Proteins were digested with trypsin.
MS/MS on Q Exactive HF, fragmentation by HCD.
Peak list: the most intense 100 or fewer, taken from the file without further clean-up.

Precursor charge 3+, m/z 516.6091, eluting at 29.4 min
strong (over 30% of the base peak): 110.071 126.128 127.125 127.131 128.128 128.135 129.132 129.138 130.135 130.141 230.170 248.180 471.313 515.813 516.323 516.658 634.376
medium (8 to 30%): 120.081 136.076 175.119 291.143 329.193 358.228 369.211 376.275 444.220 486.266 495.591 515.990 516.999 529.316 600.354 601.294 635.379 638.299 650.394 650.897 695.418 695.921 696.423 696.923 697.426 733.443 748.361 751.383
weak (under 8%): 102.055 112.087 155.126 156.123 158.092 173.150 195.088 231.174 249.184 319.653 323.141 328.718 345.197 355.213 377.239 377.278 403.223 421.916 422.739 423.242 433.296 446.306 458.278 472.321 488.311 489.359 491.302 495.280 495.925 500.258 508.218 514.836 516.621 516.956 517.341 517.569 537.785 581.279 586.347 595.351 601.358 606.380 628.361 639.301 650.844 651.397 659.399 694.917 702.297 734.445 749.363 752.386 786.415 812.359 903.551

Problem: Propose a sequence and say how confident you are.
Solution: [TMT6plex]-QLYVLGHDAM[Oxidation]R - 0.99

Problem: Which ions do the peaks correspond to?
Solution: y1+ (175.12), y4+ (508.22), y5++ (323.14), y6+ (702.30), b1+ (358.23), b2+ (471.31), b3+ (634.38), b4+ (733.44), b6+ (903.55), y1-NH3+ (158.09), y3-CH4SO+ (329.19), y4-CH4SO+ (444.22), y5-CH4SO+ (581.28), y5-CH4SO++ (291.14), y6-CH4SO+ (638.30), y7-CH4SO+ (751.38), a3+ (606.38), p-CH4SO+++ (495.28), immonium H (110.07), immonium R-NH3 (112.09), immonium Y (136.08), cleaved tag (230.17), tag reporter (126.13), tag reporter (127.13), tag reporter (127.13), tag reporter (128.13), tag reporter (128.14), tag reporter (129.13), tag reporter (129.14), tag reporter (130.14), tag reporter (130.14), cleaved tag isotope (231.17), b2+ isotope (472.32), b3+ isotope (635.38), y6-CH4SO+ isotope (639.30), b4+ isotope (734.45), y7-CH4SO+ isotope (752.39)